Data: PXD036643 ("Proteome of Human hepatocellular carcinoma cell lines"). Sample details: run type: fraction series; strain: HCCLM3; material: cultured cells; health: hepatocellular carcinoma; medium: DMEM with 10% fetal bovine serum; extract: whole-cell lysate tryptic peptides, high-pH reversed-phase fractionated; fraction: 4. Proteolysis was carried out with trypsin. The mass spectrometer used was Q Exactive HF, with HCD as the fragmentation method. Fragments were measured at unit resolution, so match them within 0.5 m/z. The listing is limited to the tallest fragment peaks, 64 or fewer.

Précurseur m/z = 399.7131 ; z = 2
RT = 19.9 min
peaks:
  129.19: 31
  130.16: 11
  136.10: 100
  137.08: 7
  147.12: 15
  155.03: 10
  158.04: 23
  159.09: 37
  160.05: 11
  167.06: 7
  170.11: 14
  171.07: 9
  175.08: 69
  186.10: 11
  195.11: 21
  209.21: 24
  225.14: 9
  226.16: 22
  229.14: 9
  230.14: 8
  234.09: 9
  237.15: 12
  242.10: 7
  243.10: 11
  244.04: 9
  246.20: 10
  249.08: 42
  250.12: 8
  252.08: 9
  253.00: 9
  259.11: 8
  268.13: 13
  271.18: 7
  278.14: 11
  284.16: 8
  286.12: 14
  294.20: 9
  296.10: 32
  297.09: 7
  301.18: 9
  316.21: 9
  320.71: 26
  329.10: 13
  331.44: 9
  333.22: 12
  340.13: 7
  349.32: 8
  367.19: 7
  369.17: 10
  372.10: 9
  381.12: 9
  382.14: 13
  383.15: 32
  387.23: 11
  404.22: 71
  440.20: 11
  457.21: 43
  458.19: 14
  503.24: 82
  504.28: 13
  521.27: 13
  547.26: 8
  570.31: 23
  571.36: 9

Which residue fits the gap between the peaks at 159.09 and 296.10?
Taking the difference yields 137.01, in agreement with histidine (H), residue mass 137.06.

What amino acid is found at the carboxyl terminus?
Arginine, R.

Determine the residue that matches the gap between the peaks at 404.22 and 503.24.
They sit 99.02 apart, and that matches valine (V) (residue mass 99.07).

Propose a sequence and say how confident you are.
1) TGHVAGTR, 0.99

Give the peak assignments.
{"y1-NH3": 158.04, "b2": 159.09, "y1": 175.08, "y2-NH3": 259.11, "a3": 268.13, "b3-H2O": 278.14, "b3": 296.10, "y3": 333.22, "y7-H2O^2": 340.13, "y7^2": 349.32, "a4": 367.19, "y4": 404.22, "y5": 503.24, "y5 iso1": 504.28}

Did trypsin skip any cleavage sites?
Missed sites: 0.